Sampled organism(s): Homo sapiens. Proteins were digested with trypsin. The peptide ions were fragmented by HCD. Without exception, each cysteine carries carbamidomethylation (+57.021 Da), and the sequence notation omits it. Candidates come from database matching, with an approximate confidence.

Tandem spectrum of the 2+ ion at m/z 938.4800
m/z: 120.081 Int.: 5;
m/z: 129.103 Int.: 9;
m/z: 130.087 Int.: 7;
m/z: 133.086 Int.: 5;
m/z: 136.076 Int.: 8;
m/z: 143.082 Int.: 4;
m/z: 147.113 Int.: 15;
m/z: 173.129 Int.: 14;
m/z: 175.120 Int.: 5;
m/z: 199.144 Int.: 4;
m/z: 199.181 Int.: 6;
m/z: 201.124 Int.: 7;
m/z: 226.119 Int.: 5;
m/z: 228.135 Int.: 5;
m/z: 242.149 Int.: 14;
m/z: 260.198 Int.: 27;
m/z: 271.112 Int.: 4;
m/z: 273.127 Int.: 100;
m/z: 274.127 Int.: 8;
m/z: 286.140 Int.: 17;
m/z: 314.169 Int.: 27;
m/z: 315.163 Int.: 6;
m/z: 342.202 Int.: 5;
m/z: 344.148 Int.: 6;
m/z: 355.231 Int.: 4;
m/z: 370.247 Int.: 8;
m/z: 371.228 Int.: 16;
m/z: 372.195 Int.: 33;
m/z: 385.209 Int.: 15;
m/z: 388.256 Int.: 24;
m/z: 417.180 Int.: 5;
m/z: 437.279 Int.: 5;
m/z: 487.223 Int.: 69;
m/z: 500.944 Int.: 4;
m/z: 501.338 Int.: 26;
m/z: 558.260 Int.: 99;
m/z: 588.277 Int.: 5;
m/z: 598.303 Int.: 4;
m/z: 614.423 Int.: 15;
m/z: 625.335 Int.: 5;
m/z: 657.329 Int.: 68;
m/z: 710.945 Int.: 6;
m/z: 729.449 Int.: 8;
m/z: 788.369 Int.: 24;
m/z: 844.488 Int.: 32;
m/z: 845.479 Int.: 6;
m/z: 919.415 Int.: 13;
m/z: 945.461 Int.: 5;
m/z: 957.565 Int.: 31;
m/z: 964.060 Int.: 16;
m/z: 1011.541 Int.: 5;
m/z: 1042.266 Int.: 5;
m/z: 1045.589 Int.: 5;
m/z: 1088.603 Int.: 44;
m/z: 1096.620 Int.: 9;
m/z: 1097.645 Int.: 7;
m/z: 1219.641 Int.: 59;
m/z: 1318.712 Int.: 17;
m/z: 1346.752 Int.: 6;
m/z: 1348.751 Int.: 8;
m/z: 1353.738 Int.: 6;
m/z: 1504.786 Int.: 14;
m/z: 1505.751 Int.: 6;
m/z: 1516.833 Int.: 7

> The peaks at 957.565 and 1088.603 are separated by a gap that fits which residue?
The spacing of 131.038 matches methionine (M), whose residue mass is 131.040.

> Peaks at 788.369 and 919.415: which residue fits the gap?
The observed gap, 131.046, agrees with the residue mass of methionine (M), 131.040.

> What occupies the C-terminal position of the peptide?
Lysine (K)

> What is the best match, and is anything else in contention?
(+42.01)-MVVDAVMMLDDLLQLK
Certainty: 0.90

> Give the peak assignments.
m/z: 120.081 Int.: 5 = n/a;
m/z: 129.103 Int.: 9 = y1-H2O;
m/z: 130.087 Int.: 7 = y1-NH3;
m/z: 133.086 Int.: 5 = n/a;
m/z: 136.076 Int.: 8 = n/a;
m/z: 143.082 Int.: 4 = n/a;
m/z: 147.113 Int.: 15 = y1;
m/z: 173.129 Int.: 14 = n/a;
m/z: 175.120 Int.: 5 = n/a;
m/z: 199.144 Int.: 4 = internal VV;
m/z: 199.181 Int.: 6 = n/a;
m/z: 201.124 Int.: 7 = n/a;
m/z: 226.119 Int.: 5 = n/a;
m/z: 228.135 Int.: 5 = n/a;
m/z: 242.149 Int.: 14 = internal LQ;
m/z: 260.198 Int.: 27 = y2;
m/z: 271.112 Int.: 4 = n/a;
m/z: 273.127 Int.: 100 = b2;
m/z: 274.127 Int.: 8 = n/a;
m/z: 286.140 Int.: 17 = internal VDA;
m/z: 314.169 Int.: 27 = internal VVD;
m/z: 315.163 Int.: 6 = n/a;
m/z: 342.202 Int.: 5 = internal DLL;
m/z: 344.148 Int.: 6 = internal LDD;
m/z: 355.231 Int.: 4 = n/a;
m/z: 370.247 Int.: 8 = y3-H2O;
m/z: 371.228 Int.: 16 = y3-NH3;
m/z: 372.195 Int.: 33 = b3;
m/z: 385.209 Int.: 15 = internal VVDA;
m/z: 388.256 Int.: 24 = y3;
m/z: 417.180 Int.: 5 = internal DAVM;
m/z: 437.279 Int.: 5 = n/a;
m/z: 487.223 Int.: 69 = b4;
m/z: 500.944 Int.: 4 = n/a;
m/z: 501.338 Int.: 26 = y4;
m/z: 558.260 Int.: 99 = b5;
m/z: 588.277 Int.: 5 = n/a;
m/z: 598.303 Int.: 4 = n/a;
m/z: 614.423 Int.: 15 = y5;
m/z: 625.335 Int.: 5 = n/a;
m/z: 657.329 Int.: 68 = b6;
m/z: 710.945 Int.: 6 = n/a;
m/z: 729.449 Int.: 8 = y6;
m/z: 788.369 Int.: 24 = b7;
m/z: 844.488 Int.: 32 = n/a;
m/z: 845.479 Int.: 6 = n/a;
m/z: 919.415 Int.: 13 = b8;
m/z: 945.461 Int.: 5 = n/a;
m/z: 957.565 Int.: 31 = y8;
m/z: 964.060 Int.: 16 = n/a;
m/z: 1011.541 Int.: 5 = n/a;
m/z: 1042.266 Int.: 5 = n/a;
m/z: 1045.589 Int.: 5 = n/a;
m/z: 1088.603 Int.: 44 = y9;
m/z: 1096.620 Int.: 9 = n/a;
m/z: 1097.645 Int.: 7 = n/a;
m/z: 1219.641 Int.: 59 = y10;
m/z: 1318.712 Int.: 17 = y11;
m/z: 1346.752 Int.: 6 = n/a;
m/z: 1348.751 Int.: 8 = n/a;
m/z: 1353.738 Int.: 6 = n/a;
m/z: 1504.786 Int.: 14 = y13;
m/z: 1505.751 Int.: 6 = n/a;
m/z: 1516.833 Int.: 7 = n/a

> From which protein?
T-complex protein 1 subunit eta (CCT7, Q99832), residues 178 to 193.

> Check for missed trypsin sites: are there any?
It has none.

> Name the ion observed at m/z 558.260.
The peak at m/z 558.260 is b5: the first 5 residues (MVVDA), charge 1+.

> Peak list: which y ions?
y1, y2, y3, y4, y5, y6, y8, y9, y10, y11 and y13.